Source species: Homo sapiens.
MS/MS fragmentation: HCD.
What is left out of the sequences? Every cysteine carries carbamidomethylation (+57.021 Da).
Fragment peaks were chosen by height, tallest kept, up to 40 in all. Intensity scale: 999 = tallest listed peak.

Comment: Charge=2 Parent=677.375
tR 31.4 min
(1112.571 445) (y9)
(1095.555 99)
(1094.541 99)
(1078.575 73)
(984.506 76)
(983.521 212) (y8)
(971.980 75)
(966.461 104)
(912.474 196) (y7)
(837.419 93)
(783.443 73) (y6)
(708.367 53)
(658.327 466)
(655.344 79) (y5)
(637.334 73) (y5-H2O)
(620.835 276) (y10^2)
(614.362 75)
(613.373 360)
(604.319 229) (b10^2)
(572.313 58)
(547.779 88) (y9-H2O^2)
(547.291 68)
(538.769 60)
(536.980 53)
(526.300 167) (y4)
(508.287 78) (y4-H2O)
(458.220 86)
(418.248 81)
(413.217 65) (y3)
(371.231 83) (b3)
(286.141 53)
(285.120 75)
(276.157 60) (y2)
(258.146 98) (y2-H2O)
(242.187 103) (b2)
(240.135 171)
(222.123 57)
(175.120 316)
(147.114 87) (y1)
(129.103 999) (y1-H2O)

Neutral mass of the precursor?
The m/z less the proton mass (1.00728), all multiplied by 2, is 1352.735 Da.

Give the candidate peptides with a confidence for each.
LKEAEKELHEK - very high, 99%

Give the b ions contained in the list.
b2, b3 and b10.

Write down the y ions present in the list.
y1, y2, y3, y4, y5, y6, y7, y8, y9 and y10.

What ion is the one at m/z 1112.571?
The signal at m/z 1112.571 corresponds to y9, namely the last 9 residues (EAEKELHEK), charge 1+.

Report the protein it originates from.
Septin-6 (SEPTIN6, Q14141), residues 357 to 367; number of other genes with the same peptide: 1.